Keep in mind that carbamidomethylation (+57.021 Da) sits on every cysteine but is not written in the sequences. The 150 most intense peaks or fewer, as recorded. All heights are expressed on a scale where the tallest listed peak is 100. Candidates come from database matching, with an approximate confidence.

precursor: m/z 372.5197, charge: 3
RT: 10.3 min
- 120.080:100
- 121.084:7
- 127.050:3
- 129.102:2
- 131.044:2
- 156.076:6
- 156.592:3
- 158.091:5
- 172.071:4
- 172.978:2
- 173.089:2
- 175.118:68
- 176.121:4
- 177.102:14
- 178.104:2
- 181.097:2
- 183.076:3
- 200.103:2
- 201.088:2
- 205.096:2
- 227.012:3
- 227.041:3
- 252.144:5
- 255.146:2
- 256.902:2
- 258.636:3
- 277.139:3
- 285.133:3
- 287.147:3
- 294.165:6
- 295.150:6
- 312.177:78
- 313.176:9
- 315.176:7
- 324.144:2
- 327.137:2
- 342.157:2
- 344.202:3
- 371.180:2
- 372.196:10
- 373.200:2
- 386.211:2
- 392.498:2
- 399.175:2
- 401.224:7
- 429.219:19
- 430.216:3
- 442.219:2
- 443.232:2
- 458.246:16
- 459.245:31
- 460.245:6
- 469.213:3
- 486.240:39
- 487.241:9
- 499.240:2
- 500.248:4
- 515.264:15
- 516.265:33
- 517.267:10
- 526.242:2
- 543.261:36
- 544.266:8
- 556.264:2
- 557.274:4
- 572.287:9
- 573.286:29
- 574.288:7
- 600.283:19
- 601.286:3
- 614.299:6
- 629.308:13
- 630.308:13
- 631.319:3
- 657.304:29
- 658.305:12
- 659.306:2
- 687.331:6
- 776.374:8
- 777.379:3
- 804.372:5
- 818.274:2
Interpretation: (-17.03)-QRTSGSGFHR, probability 50%; or (-17.03)-QRTSSGGFHR, probability 10%
Peak identities under the best match: immonium F at 120.080; y2 at 312.177; y1 at 175.118; y4 at 516.265; y3 at 459.245; b7 at 657.304; b6 at 600.283; GF-28 internal at 177.102; b7 13C at 658.305; y4 13C at 517.267; immonium F 13C at 121.084; y2-18 at 294.165; y3 13C at 460.245; y2-17 at 295.150; b8 at 804.372; y1-17 at 158.091; y1 13C at 176.121; FH internal at 285.133; b6 13C at 601.286; y4^2 at 258.636; y2^2 at 156.592; GF-28 internal 13C at 178.104; y4-17 at 499.240; b7 13C2 at 659.306; GF internal at 205.096; y3-17 at 442.219; GFH internal at 342.157

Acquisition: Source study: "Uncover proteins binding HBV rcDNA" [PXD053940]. Derived from Homo sapiens. Sample details: strain: HepG2-NTCP-K7; material: cell extract; time: 5 min; extract: streptavidin bead pull-down, urea elution. Enzyme: trypsin. The instrument was Orbitrap Exploris 480, and the fragmentation method was HCD.